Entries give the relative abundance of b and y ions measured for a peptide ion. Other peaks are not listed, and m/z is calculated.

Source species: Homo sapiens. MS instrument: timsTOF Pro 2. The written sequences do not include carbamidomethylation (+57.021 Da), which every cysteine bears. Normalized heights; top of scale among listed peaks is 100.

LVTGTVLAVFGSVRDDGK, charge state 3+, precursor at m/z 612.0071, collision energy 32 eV
314.207  66 = b3;
472.277  100 = b5;
490.743  82 = y9^2;
571.345  68 = b6;
590.289  64 = y5;
632.338  73 = y12^2;
681.872  69 = y13^2;
689.358  43 = y6;
732.396  97 = y14^2;
760.907  84 = y15^2;
776.390  42 = y7;
811.431  86 = y16^2;
833.411  64 = y8;
860.965  63 = y17^2;
980.480  57 = y9;
1079.548  54 = y10;
1150.585  68 = y11;
1263.669  60 = y12;
1362.738  6 = y13

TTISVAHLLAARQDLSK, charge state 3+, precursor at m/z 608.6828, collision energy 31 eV
234.145  18 = y2;
347.229  28 = y3;
403.219  19 = b4;
501.291  14 = y9^2;
502.287  16 = b5;
557.833  36 = y10^2;
573.324  16 = b6;
626.362  26 = y11^2;
661.881  62 = y12^2;
681.896  15 = b13^2;
711.415  29 = y13^2;
739.410  4 = b14^2;
746.416  9 = y6;
754.931  73 = y14^2;
795.952  16 = b15^2;
811.473  100 = y15^2;
817.453  8 = y7;
823.467  12 = b8;
839.468  13 = b16^2;
861.997  26 = y16^2;
888.490  18 = y8;
1001.574  27 = y9;
1007.588  18 = b10;
1114.658  18 = y10;
1251.717  5 = y11

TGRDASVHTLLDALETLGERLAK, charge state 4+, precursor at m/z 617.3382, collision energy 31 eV
393.745  37 = y7^2;
412.704  72 = b8^2;
444.269  64 = y8^2;
463.228  79 = b9^2;
508.790  50 = y9^2;
519.770  59 = b10^2;
576.312  66 = b11^2;
588.274  52 = b6;
600.851  36 = y11^2;
616.378  43 = y5;
633.826  67 = b12^2;
669.344  23 = b13^2;
673.399  100 = y6;
687.342  48 = b7;
714.906  63 = y13^2;
725.886  86 = b14^2;
771.448  32 = y14^2;
786.483  28 = y7;
790.407  59 = b15^2;
821.972  36 = y15^2;
824.401  13 = b8;
840.931  29 = b16^2;
887.531  57 = y8;
890.502  63 = y16^2;
925.449  40 = b9;
1016.573  37 = y9;
1315.722  15 = y12

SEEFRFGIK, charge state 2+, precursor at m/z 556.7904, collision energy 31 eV
217.082  54 = b2;
260.197  61 = y2;
317.218  46 = y3;
346.124  65 = b3;
464.287  44 = y4;
620.388  28 = y5;
649.294  33 = b5;
767.456  91 = y6;
796.362  27 = b6;
853.384  100 = b7;
896.499  56 = y7;
966.468  70 = b8

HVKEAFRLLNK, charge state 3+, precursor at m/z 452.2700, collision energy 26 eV
237.135  49 = b2;
365.230  36 = b3;
431.269  62 = y7^2;
434.743  58 = b7^2;
491.285  68 = b8^2;
494.272  64 = b4;
547.827  59 = b9^2;
559.838  82 = y9^2;
565.309  33 = b5;
604.849  100 = b10^2;
609.372  61 = y10^2;
643.425  20 = y5;
712.378  80 = b6;
861.531  38 = y7;
990.573  25 = y8

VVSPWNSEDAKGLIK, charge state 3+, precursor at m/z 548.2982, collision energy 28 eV
260.197  14 = y2;
286.176  41 = b3;
315.221  19 = y6^2;
430.302  10 = y4;
480.772  18 = y9^2;
537.793  25 = y10^2;
558.397  16 = y5;
629.434  10 = y6;
630.833  21 = y11^2;
679.359  29 = y12^2;
683.351  18 = b6;
722.875  100 = y13^2;
744.461  20 = y7;
772.409  19 = y14^2;
873.504  8 = y8;
960.536  11 = y9;
1074.579  14 = y10;
1260.658  18 = y11

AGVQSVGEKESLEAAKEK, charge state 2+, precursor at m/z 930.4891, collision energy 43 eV
356.193  78 = b4;
404.250  70 = y3;
443.225  7 = b5;
542.293  79 = b6;
546.325  100 = y5;
599.315  66 = b7;
675.367  37 = y6;
856.452  35 = b9;
985.495  93 = b10;
1004.526  66 = y9;
1132.621  21 = y10;
1314.654  56 = b13;
1318.685  52 = y12

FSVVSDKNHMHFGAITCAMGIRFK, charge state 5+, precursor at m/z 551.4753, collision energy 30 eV
235.108  61 = b2;
411.736  93 = y7^2;
450.282  57 = y3;
507.754  90 = b9^2;
542.276  79 = y9^2;
563.366  46 = y4;
620.388  85 = y5;
641.803  47 = b11^2;
715.338  43 = b12^2;
751.428  100 = y6;
779.367  33 = b14^2;
822.465  40 = y7;
835.909  95 = b15^2;
966.448  63 = b17^2;
982.496  41 = y8;
1083.544  42 = y9;
1429.668  7 = b12

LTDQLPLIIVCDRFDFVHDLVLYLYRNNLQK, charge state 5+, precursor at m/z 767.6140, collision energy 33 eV
458.225  53 = b4;
571.309  94 = b5;
606.330  22 = y9^2;
712.406  65 = y11^2;
772.442  47 = y6;
781.445  100 = b7;
826.462  99 = y13^2;
894.529  63 = b8;
894.991  61 = y14^2;
935.506  96 = y7;
974.006  85 = b16^2;
1211.653  16 = y9

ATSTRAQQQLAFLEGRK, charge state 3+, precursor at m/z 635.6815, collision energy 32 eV
375.219  31 = y6^2;
410.737  61 = y7^2;
422.717  82 = b8^2;
467.279  72 = y8^2;
486.747  61 = b9^2;
489.278  47 = y4;
517.273  47 = b5;
543.289  63 = b10^2;
578.807  14 = b11^2;
588.310  39 = b6;
602.362  68 = y5;
652.341  32 = b12^2;
708.883  48 = b13^2;
716.369  41 = b7;
749.430  47 = y6;
772.936  26 = y13^2;
820.468  100 = y7;
823.460  50 = y14^2;
844.427  84 = b8;
866.976  37 = y15^2;
879.966  39 = b16^2;
917.500  51 = y16^2;
933.552  57 = y8;
972.486  42 = b9;
1061.610  14 = y9;
1085.570  40 = b10;
1156.607  25 = b11

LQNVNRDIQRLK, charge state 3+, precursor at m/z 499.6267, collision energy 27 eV
242.150  9 = b2;
329.224  8 = y5^2;
356.193  7 = b3;
416.298  6 = y3;
420.720  8 = b7^2;
464.788  10 = y7^2;
477.262  11 = b8^2;
521.809  11 = y8^2;
544.357  6 = y4;
571.344  16 = y9^2;
619.342  8 = b10^2;
628.365  100 = y10^2;
657.441  4 = y5;
675.884  9 = b11^2;
692.394  20 = y11^2;
772.468  7 = y6;
840.432  2 = b7

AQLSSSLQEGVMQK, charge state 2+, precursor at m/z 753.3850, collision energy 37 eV
313.187  76 = b3;
400.219  98 = b4;
406.212  68 = y3;
562.302  76 = y5;
687.367  57 = b7;
691.344  96 = y6;
815.426  33 = b8;
819.403  57 = y7;
932.487  55 = y8;
1001.490  32 = b10;
1019.519  56 = y9;
1100.558  26 = b11;
1106.551  96 = y10;
1193.583  68 = y11;
1306.667  100 = y12

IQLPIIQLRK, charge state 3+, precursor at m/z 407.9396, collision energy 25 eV
416.298  60 = y3;
434.292  98 = y7^2;
452.287  50 = b4;
490.834  90 = y8^2;
544.357  100 = y4;
657.441  52 = y5;
770.525  64 = y6;
867.577  52 = y7